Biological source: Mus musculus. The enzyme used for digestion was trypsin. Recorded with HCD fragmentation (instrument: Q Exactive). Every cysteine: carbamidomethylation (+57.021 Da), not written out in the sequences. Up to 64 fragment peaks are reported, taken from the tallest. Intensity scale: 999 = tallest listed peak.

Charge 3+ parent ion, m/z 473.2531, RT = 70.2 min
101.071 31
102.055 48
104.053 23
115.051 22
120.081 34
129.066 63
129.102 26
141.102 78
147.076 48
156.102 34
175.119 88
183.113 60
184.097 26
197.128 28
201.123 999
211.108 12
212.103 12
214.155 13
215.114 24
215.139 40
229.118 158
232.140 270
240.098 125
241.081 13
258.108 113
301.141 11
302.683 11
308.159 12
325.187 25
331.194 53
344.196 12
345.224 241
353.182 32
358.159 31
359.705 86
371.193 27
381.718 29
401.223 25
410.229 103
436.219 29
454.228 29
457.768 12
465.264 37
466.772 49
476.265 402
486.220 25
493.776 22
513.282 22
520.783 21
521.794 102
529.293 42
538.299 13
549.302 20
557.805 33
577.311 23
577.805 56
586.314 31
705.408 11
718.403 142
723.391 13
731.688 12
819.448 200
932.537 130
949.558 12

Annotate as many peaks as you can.
| m/z | ion |
|---|---|
| 201.123 | a2 |
| 476.265 | y4 |
| 232.140 | y2 |
| 345.224 | y3 |
| 819.448 | y6 |
| 229.118 | b2 |
| 718.403 | y5 |
| 932.537 | y7 |
| 240.098 | EQ-H2O internal |
| 258.108 | EQ internal |
| 410.229 | y6^2 |
| 521.794 | y8-H2O^2 |
| 175.119 | y1 |
| 359.705 | y5^2 |
| 466.772 | y7^2 |
| 102.055 | imm(E) |
| 215.139 | LT internal |
| 353.182 | LEQ-H2O internal |
| 101.071 | imm(Q) |
| 358.159 | b3 |
| 586.314 | y9-H2O^2 |
| 197.128 | LT-H2O internal |
| 371.193 | LEQ internal |
| 401.223 | y6-H2O^2 |
| 486.220 | b4 |
| 215.114 | y2-NH3 |
| 104.053 | imm(M) |
| 457.768 | y7-H2O^2 |
| 211.108 | b2-H2O |

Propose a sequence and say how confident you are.
DLEQLTK(+114.04)MLGR
Assignment confidence: confident, 99%

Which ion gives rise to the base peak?
The annotation at m/z 201.123 is a2, which stands for the first 2 residues (DL), charge 1+, minus CO.

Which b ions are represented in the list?
b2, b3 and b4.

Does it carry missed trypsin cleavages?
Missed sites: 0.